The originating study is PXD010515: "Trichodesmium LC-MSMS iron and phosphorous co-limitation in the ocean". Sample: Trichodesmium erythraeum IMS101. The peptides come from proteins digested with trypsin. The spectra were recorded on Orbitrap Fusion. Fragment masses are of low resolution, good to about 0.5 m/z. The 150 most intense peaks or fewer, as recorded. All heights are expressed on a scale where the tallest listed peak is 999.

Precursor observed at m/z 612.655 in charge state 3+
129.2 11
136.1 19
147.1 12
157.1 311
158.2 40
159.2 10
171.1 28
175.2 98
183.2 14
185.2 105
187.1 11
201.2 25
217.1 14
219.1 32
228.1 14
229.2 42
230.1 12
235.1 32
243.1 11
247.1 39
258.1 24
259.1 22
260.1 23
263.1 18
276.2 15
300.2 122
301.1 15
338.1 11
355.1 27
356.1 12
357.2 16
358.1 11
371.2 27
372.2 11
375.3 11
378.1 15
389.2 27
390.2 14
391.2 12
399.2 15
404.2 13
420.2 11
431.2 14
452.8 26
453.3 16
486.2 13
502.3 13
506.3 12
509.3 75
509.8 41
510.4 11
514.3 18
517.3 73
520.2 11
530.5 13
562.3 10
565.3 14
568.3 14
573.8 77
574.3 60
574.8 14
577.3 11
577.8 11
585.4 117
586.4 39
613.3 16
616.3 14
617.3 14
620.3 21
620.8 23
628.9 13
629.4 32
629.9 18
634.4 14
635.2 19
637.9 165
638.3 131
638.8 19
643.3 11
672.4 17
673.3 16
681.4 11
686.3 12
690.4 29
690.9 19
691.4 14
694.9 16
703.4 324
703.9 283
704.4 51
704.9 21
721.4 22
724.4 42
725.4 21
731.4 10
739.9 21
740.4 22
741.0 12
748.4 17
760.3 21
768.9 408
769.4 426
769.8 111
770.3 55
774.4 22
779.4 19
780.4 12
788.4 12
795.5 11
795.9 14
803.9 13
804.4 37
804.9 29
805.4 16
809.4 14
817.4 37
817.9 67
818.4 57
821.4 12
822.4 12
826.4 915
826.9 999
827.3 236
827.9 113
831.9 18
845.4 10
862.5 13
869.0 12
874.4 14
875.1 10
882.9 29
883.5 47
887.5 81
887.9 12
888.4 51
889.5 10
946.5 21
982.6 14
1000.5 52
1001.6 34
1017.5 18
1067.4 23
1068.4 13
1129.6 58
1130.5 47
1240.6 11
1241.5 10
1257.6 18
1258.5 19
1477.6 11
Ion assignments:
175.2: y(1)
585.4: y(5)
452.8: y(7)(2+)
509.3: y(8)(2+)
573.8: y(9)(2+)
637.9: y(10)(2+)
703.4: y(11)(2+)
769.4: y(12)(2+)
826.9: y(13)(2+)
882.9: y(14)(2+)
185.2: b(2)
300.2: b(3)
690.4: b(6)
258.1: y(2)-18
724.4: y(6)-17
887.5: y(7)-17
157.1: a(2) or y(1)-18
586.4: y(5) isotope
725.4: y(6)-17 isotope
ID: ALDMMQELYRPLVTR (99%)
Formula: C80H134N22O23S2; Calculated monoisotopic mass: 1834.9434 Da; Intensity explained: 39%; Bond coverage: 10 of 14; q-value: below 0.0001; Organism: Trichodesmium erythraeum; Order not fixed by the main ion series: Y9-R10, P11-T14